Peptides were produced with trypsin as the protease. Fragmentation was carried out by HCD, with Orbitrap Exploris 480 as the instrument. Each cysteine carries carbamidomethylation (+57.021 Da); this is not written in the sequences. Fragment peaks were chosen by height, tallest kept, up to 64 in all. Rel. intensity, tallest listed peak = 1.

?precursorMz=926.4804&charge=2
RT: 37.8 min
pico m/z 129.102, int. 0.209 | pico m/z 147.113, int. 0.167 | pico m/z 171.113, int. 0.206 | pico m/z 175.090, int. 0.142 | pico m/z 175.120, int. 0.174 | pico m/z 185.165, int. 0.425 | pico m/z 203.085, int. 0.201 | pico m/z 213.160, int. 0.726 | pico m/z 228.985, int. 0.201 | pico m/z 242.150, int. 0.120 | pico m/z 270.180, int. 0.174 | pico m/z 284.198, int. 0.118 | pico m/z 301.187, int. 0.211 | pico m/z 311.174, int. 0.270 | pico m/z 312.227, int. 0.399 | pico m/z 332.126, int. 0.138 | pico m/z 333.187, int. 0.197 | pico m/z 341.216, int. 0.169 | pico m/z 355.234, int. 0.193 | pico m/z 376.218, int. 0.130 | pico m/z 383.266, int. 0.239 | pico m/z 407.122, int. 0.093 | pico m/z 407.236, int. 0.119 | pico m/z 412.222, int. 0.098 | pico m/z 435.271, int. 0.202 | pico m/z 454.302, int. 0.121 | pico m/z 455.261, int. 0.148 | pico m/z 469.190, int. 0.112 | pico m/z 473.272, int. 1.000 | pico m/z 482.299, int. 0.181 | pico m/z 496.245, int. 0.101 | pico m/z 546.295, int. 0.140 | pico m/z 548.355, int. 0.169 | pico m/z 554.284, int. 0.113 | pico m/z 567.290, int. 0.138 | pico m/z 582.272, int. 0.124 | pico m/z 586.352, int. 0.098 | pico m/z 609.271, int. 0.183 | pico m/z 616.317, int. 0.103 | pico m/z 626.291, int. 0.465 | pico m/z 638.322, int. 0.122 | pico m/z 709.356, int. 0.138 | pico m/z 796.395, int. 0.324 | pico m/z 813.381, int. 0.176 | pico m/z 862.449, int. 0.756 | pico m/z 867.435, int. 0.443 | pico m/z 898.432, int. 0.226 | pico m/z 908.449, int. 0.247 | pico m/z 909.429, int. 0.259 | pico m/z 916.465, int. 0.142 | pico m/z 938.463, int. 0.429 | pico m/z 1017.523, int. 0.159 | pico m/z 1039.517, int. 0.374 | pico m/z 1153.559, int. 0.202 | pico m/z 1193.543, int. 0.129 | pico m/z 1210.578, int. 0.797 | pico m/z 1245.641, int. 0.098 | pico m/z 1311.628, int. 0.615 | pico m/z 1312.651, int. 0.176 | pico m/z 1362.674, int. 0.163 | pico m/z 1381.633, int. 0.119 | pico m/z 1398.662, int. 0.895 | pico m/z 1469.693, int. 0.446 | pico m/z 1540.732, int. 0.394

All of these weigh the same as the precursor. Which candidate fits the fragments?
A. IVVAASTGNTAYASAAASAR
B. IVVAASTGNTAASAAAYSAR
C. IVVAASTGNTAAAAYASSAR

B.

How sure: 99%
What each peak is: 171.11 is internal VA | 175.12 is y1 | 185.17 is a2 | 213.16 is b2 | 242.15 is internal VAA | 270.18 is internal VVA | 312.23 is b3 | 333.19 is y3 | 341.22 is internal VVAA | 383.27 is b4 | 454.30 is b5 | 496.25 is y4 | 567.29 is y5 | 638.32 is y6 | 709.36 is y7 | 796.40 is y8 | 867.44 is y9 | 938.46 is y10 | 1039.52 is y11 | 1153.56 is y12 | 1193.54 is y13-NH3 | 1210.58 is y13 | 1311.63 is y14 | 1381.63 is y15-NH3 | 1398.66 is y15 | 1469.69 is y16 | 1540.73 is y17